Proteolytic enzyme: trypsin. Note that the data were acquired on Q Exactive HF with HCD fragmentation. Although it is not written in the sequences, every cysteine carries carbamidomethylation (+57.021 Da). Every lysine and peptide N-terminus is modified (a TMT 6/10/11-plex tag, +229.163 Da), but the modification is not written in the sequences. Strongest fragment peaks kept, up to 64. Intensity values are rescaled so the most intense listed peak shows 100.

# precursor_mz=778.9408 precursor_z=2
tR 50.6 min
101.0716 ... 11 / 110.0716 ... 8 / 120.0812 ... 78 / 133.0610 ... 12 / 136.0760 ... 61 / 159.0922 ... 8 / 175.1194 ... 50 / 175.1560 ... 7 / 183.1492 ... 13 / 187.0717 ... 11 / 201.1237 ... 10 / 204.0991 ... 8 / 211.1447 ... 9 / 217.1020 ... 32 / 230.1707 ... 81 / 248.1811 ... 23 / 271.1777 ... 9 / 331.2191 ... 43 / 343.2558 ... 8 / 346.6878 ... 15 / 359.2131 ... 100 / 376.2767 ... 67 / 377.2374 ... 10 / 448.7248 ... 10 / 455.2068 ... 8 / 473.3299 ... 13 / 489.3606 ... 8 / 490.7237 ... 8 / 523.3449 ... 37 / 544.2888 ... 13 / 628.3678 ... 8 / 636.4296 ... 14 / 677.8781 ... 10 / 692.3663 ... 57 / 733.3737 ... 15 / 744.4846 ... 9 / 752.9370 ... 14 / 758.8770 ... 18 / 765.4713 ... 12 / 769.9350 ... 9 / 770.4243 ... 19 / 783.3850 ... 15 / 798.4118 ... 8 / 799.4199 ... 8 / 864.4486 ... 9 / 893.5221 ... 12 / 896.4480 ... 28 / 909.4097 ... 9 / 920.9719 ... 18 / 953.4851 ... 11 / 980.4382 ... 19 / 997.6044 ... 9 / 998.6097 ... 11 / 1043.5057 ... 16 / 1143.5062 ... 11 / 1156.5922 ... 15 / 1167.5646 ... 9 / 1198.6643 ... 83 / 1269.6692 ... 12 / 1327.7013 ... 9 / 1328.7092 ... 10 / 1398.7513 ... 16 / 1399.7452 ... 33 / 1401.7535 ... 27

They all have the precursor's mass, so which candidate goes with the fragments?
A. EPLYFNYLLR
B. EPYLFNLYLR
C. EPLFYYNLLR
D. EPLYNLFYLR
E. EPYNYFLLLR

Pick E, EPYNYFLLLR.

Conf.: almost certain
Interpreted peaks:
175.1194: y1
1198.6643: y9
359.2131: b1
733.3737: b4
1043.5057: b6
1156.5922: b7
1269.6692: b8
271.1777: y2-NH3
769.9350: p-H2O++
770.4243: p-NH3++
120.0812: immonium F
136.0760: immonium Y
230.1707: intact tag